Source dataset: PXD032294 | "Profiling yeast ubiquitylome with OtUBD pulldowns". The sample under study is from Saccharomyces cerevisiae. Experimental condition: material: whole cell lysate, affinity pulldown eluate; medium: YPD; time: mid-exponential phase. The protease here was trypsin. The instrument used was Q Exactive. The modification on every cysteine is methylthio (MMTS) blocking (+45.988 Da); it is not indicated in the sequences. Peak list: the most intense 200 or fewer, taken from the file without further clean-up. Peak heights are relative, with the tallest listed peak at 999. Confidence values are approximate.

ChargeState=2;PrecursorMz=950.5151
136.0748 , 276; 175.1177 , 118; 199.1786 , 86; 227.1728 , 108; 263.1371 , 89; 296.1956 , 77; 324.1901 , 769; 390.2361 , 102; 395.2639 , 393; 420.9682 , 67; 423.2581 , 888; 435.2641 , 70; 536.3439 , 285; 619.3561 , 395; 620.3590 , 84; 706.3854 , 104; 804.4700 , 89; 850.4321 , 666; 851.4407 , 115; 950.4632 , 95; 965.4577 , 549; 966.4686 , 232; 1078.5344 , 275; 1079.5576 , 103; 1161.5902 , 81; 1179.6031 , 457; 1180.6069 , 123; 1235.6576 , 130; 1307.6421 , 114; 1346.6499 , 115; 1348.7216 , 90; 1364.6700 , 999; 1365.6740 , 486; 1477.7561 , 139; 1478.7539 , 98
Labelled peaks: 175.1177 = y1, 435.2641 = y3, 619.3561 = y5, 706.3854 = y6, 850.4321 = y8, 965.4577 = y9, 1078.5344 = y10, 1179.6031 = y11, 1307.6421 = y12, 1364.6700 = y13, 1477.7561 = y14, 324.1901 = b3, 423.2581 = b4, 536.3439 = b5, 1161.5902 = y11-H2O, 1346.6499 = y13-H2O, 804.4700 = b8-H2O, 296.1956 = a3, 395.2639 = a4, 620.3590 = y5 M+1, 851.4407 = y8 M+1, 966.4686 = y9 M+1, 1180.6069 = y11 M+1, 1365.6740 = y13 M+1, 1478.7539 = y14 M+1
First choice: [-17.0265]-QIVVIGQTLDGSSPSFLR [0.99]
Theoretical neutral mass: 1899.0102 Da; Explained intensity: 87%; From protein: Sulfite reductase [NADPH] flavoprotein component (MET10, P39692); Residues the ladder does not order: Q1-V3, G11-S12, P14-S15, F16-L17